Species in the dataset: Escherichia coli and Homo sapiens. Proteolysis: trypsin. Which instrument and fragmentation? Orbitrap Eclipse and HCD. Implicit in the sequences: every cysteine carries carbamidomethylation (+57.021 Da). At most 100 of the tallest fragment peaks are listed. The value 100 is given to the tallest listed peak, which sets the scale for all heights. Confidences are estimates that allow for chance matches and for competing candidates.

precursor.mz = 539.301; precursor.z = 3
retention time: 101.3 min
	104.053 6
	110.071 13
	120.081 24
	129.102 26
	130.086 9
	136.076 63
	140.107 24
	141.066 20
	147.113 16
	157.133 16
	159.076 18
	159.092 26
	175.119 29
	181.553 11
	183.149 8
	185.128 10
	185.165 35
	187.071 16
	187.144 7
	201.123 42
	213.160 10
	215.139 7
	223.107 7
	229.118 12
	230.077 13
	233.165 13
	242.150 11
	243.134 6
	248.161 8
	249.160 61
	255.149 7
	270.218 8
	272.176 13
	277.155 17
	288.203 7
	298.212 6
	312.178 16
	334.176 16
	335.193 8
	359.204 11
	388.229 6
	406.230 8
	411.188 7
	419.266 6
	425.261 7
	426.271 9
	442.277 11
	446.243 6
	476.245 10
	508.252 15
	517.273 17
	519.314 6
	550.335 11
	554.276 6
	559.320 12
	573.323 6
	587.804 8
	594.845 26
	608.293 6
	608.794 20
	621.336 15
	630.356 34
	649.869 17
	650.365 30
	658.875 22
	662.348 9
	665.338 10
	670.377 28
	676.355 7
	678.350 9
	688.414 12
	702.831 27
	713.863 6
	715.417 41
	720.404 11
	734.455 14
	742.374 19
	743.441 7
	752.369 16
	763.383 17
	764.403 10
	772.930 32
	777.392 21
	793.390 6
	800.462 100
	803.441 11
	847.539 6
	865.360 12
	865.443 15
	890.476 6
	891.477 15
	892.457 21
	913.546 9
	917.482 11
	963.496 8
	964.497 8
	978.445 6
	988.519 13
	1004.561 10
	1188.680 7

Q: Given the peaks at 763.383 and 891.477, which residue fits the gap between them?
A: Delta = 128.094; match: lysine (K) (residue mass 128.095).

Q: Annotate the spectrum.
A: 715.417 is y12++, 772.930 is y13++, 650.365 is y11-NH3++, 594.845 is y10++, 129.102 is y1-H2O, 658.875 is y11++, 159.076 is a2, 649.869 is y11-H2O++, 763.383 is y7, 147.113 is y1, 187.071 is b2, 891.477 is y8, 1004.561 is y9, 130.086 is y1-NH3, 426.271 is int. LQK(prop), 335.193 is y3, 248.161 is y2, 406.230 is y4, 676.355 is b12-NH3++, 411.188 is b4-NH3, 1188.680 is y10, 446.243 is y8++, 519.314 is y5

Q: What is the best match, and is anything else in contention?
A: ADLQK(prop)LKDELASTK
Match probability: 0.90
Not ruled out: none

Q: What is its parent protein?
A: B-cell receptor-associated protein 31 (BCAP31, P51572, Homo sapiens), residues 186 to 199.

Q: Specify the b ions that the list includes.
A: b2.

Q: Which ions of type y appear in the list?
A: y1, y2, y3, y4, y5, y7, y8, y9, y10, y11, y12 and y13.

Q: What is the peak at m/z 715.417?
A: m/z 715.417 = y12++; the last 12 residues (LQKLKDELASTK), charge 2+.